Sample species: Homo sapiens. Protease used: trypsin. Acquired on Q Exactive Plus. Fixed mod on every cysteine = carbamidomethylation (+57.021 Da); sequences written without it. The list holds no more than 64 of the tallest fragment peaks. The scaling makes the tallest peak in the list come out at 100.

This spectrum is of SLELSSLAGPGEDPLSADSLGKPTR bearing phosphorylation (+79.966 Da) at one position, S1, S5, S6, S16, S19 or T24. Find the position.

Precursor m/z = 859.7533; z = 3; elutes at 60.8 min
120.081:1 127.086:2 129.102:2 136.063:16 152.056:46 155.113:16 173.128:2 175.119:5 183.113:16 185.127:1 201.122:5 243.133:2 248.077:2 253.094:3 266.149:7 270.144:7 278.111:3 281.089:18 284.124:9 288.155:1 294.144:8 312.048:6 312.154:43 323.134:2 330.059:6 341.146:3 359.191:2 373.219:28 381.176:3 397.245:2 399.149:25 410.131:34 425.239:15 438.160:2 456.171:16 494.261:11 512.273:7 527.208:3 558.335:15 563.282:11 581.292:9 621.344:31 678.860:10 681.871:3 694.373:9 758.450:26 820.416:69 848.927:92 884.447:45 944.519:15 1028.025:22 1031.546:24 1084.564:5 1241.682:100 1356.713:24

Answer: S1 (S[Phospho]LELSSLAGPGEDPLSADSLGKPTR). Putting the modification on S1 matches b2 at 281.089, b3 at 410.131 and y21++ at 1028.025; putting it on S5 does not. The site that agrees with b2 at 281.089, b3 at 410.131 and y21++ at 1028.025 is S1 and not S6. The ions y16++ at 820.416, y17++ at 848.927 and y12 at 1241.682 fit S1 and not S16.

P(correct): 99%
Fragment annotation:
173.128	internal LS-CO
175.119	y1
183.113	b2-H3PO4
185.127	internal LA
201.122	internal LS
243.133	internal LE
253.094	a2
270.144	internal LSS-H2O
281.089	b2
284.124	internal PGE
288.155	internal LSS
312.154	b3-H3PO4
341.146	internal GPGE
359.191	internal SSLA
373.219	y3
399.149	internal PGED
410.131	b3
425.239	b4-H3PO4
512.273	b5-H3PO4
558.335	y5
621.344	y12++
678.860	y13++
758.450	y7
820.416	y16++
848.927	y17++
884.447	y18++
944.519	y9
1028.025	y21++
1031.546	y10
1084.564	y22++
1241.682	y12
1356.713	y13